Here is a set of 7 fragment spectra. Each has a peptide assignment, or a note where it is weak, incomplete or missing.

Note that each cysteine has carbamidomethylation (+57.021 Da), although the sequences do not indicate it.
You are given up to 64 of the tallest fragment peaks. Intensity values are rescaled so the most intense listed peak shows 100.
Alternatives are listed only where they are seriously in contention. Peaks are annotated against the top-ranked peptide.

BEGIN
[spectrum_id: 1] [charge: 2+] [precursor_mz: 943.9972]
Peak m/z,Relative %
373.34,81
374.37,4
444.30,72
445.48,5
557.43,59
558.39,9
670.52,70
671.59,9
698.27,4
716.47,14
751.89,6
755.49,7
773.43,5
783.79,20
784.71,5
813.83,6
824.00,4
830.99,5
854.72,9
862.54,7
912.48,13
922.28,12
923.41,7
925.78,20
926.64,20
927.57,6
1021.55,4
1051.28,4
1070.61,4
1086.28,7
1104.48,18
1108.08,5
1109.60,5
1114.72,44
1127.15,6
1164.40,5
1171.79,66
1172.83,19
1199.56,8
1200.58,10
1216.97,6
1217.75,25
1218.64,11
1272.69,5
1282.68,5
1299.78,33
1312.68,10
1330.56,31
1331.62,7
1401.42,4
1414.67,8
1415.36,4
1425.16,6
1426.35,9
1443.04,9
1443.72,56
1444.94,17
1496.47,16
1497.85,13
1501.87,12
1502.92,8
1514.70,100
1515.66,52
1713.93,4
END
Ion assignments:
  373.34 y3 +PTR
  444.30 y4 +A
  557.43 y5 +L
  670.52 y6 +I
  783.79 y7 +I
  854.72 y8 +A
  1114.72 y10 +PY
  1171.79 y11 +G
  1299.78 y12 +Q
  1414.67 y13 +D
  1501.87 y14 +S
  716.47 b6
  773.43 b7 +G
  1104.48 b10 +PYA
  1217.75 b11 +I
  1330.56 b12 +I
  1443.72 b13 +L
  1514.70 b14 +A
  1282.68 y12-NH3
  698.27 b6-H2O
  755.49 b7-H2O
  1199.56 b11-H2O
  1200.58 b11-NH3
  1312.68 b12-H2O
  1497.85 b14-NH3
  374.37 y3 iso1
  445.48 y4 iso1
  558.39 y5 iso1
  671.59 y6 iso1
  784.71 y7 iso1
  1172.83 y11 iso1
  1218.64 b11 iso1
  1331.62 b12 iso1
  1502.92 y14 iso1
  1515.66 b14 iso1
Match: IEE[Methyl]SDQGPYAIILAPTR 45% or IE[Methyl]ESDQGPYAIILAPTR 45%
Localization is not certain.
Source protein: Probable ATP-dependent RNA helicase DDX23 (DDX23, Q9BUQ8) | Taxon: Homo sapiens | Measured neutral mass: 1885.980 Da

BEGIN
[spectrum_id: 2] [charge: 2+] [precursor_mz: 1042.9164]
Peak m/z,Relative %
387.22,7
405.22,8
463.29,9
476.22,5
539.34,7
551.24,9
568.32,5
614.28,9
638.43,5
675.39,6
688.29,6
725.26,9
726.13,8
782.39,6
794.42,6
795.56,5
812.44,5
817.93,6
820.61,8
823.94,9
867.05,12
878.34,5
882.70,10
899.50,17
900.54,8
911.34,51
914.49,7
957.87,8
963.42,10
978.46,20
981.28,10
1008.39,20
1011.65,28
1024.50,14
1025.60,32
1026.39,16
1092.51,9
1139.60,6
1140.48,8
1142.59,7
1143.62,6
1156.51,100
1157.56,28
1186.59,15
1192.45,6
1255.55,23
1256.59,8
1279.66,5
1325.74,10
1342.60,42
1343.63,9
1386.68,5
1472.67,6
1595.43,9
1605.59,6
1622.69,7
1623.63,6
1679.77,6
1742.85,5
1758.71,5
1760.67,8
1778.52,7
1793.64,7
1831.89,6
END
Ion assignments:
  463.29 y4
  899.50 y7 +CM[Oxidation]E
  1156.51 y9 +NE[Methyl]
  1255.55 y10 +V
  1342.60 y11 +S
  817.93 y13^2 +YE
  614.28 b5
  1186.59 b10
  1622.69 b13 +CM[Oxidation]E
  1679.77 b14 +G
  1024.50 y8-H2O
  1139.60 y9-NH3
  725.26 b6-H2O
  812.44 b7-H2O
  1025.60 b9-H2O
  1605.59 b13-NH3
  1760.67 b15-H2O
  911.34 y15^2 or b8-H2O
  900.54 y7 iso1
  1157.56 y9 iso1
  1256.59 y10 iso1
  1343.63 y11 iso1
  1623.63 b13 iso1
Match: TYADYESVNE[Methyl]CM[Oxidation]EGVCK 90%
Modified residues: methylation on E10 and oxidation on M12 | Calculated mass: 2083.8173 Da | Intensity explained: 55% | Cleavages seen: 8 of 16 | Source protein: Enhancer of rudimentary homolog (ERH, P84090) | Taxon: Homo sapiens | Measured neutral mass: 2083.818 Da | Stretches of unproven order: T1-D4, N9-E10, C11-E13, V15-K17

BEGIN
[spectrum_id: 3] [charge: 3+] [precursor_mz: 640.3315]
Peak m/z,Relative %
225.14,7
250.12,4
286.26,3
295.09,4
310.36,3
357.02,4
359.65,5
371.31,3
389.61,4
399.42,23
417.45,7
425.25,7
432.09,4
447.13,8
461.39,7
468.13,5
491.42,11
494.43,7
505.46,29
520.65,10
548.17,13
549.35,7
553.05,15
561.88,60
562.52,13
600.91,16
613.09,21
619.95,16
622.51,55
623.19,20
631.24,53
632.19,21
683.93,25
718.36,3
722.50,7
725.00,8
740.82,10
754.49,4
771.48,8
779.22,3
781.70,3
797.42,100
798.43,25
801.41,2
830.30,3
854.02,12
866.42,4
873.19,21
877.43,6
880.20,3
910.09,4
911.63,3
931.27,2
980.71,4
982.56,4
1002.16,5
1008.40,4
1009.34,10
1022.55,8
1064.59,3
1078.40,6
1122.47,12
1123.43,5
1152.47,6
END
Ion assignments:
  613.09 y4
  797.42 y6 +PS
  399.42 y6^2
  520.65 y8^2 +EL
  619.95 y10^2 +AQ
  854.02 y14^2
  1009.34 b9
  505.46 b9^2
  1122.47 b10 +L
  561.88 b10^2
  873.19 b15^2
  779.22 y6-H2O
  553.05 b10-H2O^2 or b10-NH3^2
  798.43 y6 iso1
  1123.43 b10 iso1
Match: VLSR[Methyl]PNAQELPSM[Oxidation]YQR 45% or VLSRPNAQE[Methyl]LPSM[Oxidation]YQR 40%
Localization is not certain.
Source protein: Prohibitin-2 (PHB2, Q99623) | Taxon: Homo sapiens | Measured neutral mass: 1917.973 Da

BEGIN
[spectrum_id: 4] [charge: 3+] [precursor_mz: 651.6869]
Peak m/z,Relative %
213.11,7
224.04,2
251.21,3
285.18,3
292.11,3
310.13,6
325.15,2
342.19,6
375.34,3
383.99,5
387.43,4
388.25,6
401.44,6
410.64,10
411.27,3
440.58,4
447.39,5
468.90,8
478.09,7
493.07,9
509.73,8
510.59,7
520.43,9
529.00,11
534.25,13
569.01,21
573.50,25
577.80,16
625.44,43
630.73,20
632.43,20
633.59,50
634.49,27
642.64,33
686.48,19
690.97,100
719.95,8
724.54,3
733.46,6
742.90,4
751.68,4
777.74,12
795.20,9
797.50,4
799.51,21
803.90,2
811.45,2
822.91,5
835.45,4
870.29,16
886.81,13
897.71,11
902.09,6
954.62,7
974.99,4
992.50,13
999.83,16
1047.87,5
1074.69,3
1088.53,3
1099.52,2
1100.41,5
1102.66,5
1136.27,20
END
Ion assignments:
  573.50 y5
  686.48 y6 +L
  799.51 y7 +L
  886.81 y8 +S
  999.83 y9 +L
  529.00 y10^2 +G
  897.71 b7
  954.62 b8 +G
  478.09 b8^2
  534.25 b9^2 +L
  577.80 b10^2 +S
  690.97 b12^2 +LL
  569.01 b10-H2O^2
  625.44 b11-H2O^2
Match: [Delta:H(2)C(2)]-CRPDQLTGLSLLPLSEK 85%
Modified residues: an acetaldehyde adduct on the N-terminus | Calculated mass: 1952.0401 Da | Intensity explained: 44% | Cleavages seen: 6 of 16 | Source protein: Plectin (PLEC, Q15149) | Taxon: Homo sapiens | Measured neutral mass: 1952.039 Da | Stretches of unproven order: C1-T7, P13-K17

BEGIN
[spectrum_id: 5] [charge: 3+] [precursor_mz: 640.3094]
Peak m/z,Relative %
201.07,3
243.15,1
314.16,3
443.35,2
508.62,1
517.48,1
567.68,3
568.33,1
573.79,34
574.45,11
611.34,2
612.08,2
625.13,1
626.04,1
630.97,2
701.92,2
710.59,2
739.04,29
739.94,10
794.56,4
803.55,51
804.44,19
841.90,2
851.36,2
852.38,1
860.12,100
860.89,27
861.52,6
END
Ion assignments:
  574.45 y10^2
  710.59 y12^2 +QE[Methyl]
  739.04 y13^2 +G
  803.55 y14^2 +E
  860.12 y15^2 +L
  573.79 y15^3
  201.07 b2 +SL
  314.16 b3 +L
  794.56 y14-H2O^2
Match: SLLEGQE[Methyl]DHYNNLSASK 35%
Measured neutral mass: 1917.906 Da

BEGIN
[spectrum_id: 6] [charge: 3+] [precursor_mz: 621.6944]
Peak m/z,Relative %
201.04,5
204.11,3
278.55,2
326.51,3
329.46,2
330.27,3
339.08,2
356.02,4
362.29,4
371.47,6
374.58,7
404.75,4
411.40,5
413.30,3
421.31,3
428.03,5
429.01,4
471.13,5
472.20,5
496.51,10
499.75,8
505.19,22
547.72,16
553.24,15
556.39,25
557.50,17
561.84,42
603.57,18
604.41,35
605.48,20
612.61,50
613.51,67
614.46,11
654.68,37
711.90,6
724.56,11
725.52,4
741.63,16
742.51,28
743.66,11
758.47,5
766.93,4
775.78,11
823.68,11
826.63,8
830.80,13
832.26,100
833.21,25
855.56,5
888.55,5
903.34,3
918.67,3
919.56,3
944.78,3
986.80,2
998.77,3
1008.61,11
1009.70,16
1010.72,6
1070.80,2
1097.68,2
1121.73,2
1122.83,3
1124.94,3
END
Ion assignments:
  204.11 y2 +GK
  362.29 y4 +GT
  556.39 y6 +PP
  613.51 y7 +G
  742.51 y8 +Q[Deamidated]
  855.56 y9 +I
  775.78 y15^2
  832.26 y16^2 +L
  1008.61 b9
  505.19 b9^2
  1121.73 b10 +I
  561.84 b10^2
  654.68 b12^2 +Q[Deamidated]G
  830.80 b16^2
  724.56 y8-H2O
  614.46 y7 iso1
  743.66 y8 iso1
Match: TVLQRPLSLIQ[Deamidated]GPPGTGK 95%
Modified residues: deamidation on Q11 | Calculated mass: 1862.0625 Da | Intensity explained: 51% | Cleavages seen: 8 of 17 | Source protein: Regulator of nonsense transcripts 1 (UPF1, Q92900) | Taxon: Homo sapiens | Measured neutral mass: 1862.061 Da | Stretches of unproven order: T1-V2, Q4-L9, G15-T16, G17-K18

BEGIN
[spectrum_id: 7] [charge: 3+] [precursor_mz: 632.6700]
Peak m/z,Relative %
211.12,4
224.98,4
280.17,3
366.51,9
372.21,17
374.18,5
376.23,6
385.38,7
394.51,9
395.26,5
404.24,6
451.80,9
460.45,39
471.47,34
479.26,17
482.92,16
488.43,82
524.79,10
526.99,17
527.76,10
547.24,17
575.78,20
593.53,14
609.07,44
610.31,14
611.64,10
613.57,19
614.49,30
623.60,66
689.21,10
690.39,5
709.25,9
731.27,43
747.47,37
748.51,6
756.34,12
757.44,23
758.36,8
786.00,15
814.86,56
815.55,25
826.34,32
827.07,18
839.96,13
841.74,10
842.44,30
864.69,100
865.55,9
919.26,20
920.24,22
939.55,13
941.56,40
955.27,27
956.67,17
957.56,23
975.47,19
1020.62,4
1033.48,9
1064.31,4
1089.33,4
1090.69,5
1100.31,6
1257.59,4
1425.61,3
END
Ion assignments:
  372.21 y3 +PKK
  747.47 y6 +PM[Dioxidation]D
  374.18 y6^2
  957.56 y8 +PL
  479.26 y8^2
  524.79 y14^3
  814.86 y15^2 +G
  864.69 y16^2 +V
  609.07 y17^3 +P
  385.38 b8^2
  826.34 b9 +G
  939.55 b10 +L
  575.78 b12^2 +PL
  623.60 b13^2 +P
  842.44 y7-H2O
  526.99 y9-H2O^2
  1257.59 y11-NH3
  404.24 b5-H2O
  748.51 y6 iso1
Match: APVGPVTM[Oxidation]GLPLPM[Dioxidation]DPKK 35%
Measured neutral mass: 1894.988 Da

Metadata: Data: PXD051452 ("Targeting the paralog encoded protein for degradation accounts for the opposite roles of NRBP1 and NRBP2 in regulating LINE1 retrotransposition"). The sample comes from Homo sapiens. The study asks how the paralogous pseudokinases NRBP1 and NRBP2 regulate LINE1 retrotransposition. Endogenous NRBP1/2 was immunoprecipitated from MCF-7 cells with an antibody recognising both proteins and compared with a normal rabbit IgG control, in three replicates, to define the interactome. Enzyme used for proteolysis: trypsin. Fragment tolerance: 0.5 m/z.